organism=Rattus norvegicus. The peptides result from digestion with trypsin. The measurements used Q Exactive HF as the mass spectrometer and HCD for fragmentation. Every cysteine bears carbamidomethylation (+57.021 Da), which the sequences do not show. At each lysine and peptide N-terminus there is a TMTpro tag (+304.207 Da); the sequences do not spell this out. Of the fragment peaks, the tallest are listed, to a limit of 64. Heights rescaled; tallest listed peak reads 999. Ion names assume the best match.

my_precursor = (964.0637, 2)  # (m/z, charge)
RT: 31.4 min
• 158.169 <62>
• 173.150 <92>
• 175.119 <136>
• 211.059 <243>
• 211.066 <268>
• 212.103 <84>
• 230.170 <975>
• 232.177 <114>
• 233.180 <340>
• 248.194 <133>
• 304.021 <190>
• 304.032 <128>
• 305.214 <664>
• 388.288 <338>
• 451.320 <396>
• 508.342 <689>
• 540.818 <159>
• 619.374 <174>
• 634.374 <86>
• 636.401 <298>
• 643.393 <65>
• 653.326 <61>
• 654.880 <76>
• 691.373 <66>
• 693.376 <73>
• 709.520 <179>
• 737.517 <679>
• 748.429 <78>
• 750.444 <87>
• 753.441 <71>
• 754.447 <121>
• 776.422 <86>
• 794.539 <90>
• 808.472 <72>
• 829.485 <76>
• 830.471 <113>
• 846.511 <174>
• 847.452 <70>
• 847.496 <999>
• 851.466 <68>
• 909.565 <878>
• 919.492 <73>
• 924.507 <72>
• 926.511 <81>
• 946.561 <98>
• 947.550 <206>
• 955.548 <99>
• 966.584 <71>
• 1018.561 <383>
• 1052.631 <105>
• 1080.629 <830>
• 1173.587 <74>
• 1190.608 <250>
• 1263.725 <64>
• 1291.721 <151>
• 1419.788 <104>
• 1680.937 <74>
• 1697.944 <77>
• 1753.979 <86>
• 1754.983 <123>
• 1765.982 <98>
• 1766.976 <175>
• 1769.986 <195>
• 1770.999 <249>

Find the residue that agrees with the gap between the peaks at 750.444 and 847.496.
The separation is 97.052, consistent with proline (P) at residue mass 97.053.

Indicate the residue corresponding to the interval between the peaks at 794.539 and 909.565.
The match is aspartate (D): gap 115.026, residue mass 115.027.

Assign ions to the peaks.
451.320 y1 +K, 508.342 y2 +G, 636.401 y3 +Q, 750.444 y4 +N, 847.496 y5 +P, 1018.561 y7 +GN, 1190.608 y9 +GD, 737.517 b1 +K, 794.539 b2 +G, 909.565 b3 +D, 966.584 b4 +G, 1080.629 b5 +N, 540.818 b5++, 1291.721 b7 +PN, 1419.788 b8 +Q, 619.374 y3-NH3, 830.471 y5-NH3, 1173.587 y9-NH3, 709.520 a1, 1052.631 a5, 1263.725 a7, 955.548 precursor-NH3++, 212.103 internal NP, 305.214 tag ion

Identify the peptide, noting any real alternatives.
KGDGNPNQGK
Conf.: very high, 99%